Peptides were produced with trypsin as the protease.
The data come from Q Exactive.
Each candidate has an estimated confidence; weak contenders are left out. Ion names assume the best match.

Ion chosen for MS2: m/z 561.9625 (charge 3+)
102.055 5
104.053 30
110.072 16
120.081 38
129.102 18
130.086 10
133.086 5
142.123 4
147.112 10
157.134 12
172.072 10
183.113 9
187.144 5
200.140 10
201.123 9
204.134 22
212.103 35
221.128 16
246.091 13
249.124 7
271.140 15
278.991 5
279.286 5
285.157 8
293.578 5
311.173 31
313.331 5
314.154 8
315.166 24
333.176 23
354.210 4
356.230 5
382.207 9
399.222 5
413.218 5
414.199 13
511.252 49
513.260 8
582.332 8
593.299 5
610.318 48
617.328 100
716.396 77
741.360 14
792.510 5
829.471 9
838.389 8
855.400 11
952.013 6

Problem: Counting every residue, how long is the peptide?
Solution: 16 residues in total.

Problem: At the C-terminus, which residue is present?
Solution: K (lysine).

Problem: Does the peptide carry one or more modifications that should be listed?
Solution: No, there is none to report.

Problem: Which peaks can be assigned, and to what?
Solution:
ion	m/z
y1 +K	147.112
y2 +G	204.134
y3 +E	333.176
y6 +GNI	617.328
y7 +V	716.396
y8 +I	829.471
b2 +PN	212.103
b3 +V	311.173
b4 +A	382.207
b5 +E	511.252
b6 +V	610.318
b7 +M	741.360
b8 +N	855.400
y1-H2O	129.102
y1-NH3	130.086
y3-H2O	315.166
b6-NH3	593.299
b8-NH3	838.389
internal-GN	172.072
internal-MN	246.091
internal-VGN	271.140
internal-NVA	285.157
internal-VAEV	399.222
internal-NVAE	414.199
immonium E	102.055
immonium M	104.053

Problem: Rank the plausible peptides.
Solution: PNVAEVMNIVGNIEGK
Probability: 0.99

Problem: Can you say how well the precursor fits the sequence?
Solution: A theoretical m/z of 561.9627 puts the error at -0.3 ppm.